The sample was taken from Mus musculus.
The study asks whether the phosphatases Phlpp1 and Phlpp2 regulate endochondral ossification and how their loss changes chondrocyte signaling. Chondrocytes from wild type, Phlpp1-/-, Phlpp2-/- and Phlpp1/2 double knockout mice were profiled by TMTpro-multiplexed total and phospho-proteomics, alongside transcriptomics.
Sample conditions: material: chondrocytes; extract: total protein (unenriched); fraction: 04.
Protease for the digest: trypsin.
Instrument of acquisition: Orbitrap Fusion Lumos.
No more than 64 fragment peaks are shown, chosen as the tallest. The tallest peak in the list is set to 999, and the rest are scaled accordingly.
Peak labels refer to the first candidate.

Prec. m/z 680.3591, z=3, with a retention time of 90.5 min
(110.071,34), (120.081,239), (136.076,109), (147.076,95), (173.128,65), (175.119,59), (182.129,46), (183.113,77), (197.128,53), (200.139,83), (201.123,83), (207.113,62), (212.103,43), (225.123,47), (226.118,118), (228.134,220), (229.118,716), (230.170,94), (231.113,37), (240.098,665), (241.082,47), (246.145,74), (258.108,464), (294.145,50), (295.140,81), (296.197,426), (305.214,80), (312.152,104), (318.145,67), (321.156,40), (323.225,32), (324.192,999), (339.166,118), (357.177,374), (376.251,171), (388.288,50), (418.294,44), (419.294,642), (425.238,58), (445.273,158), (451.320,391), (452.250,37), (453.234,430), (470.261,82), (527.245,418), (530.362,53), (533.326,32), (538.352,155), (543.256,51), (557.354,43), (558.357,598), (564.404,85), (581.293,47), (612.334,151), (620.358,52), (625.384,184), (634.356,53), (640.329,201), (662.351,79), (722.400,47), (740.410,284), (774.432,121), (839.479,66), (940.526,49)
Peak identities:
m/z 451.320: y1
m/z 538.352: y2
m/z 625.384: y3
m/z 740.410: y4
m/z 839.479: y5
m/z 940.526: y6
m/z 376.251: b1
m/z 527.245: b2
m/z 640.329: b3
m/z 722.400: y4-H2O
m/z 612.334: a3
m/z 120.081: immonium F
m/z 305.214: cleaved tag
Plausible peptides: {"(tmtpro)-AC(triox)IPQSFTVDSSK(tmtpro)": "90%"}
Mods: a TMTpro tag on the N-terminus, trioxidation on C2 and a TMTpro tag on K13
Monoisotopic mass: 2038.0538 Da
Intensity explained: 23%
Cleavages seen: 9 of 12
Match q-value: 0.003
Protein match: Filamin-B (Flnb, Q80X90)
Residues: 1437-1449
Observed mass: 2038.055 Da
Residues whose order the peaks leave open: P4-F7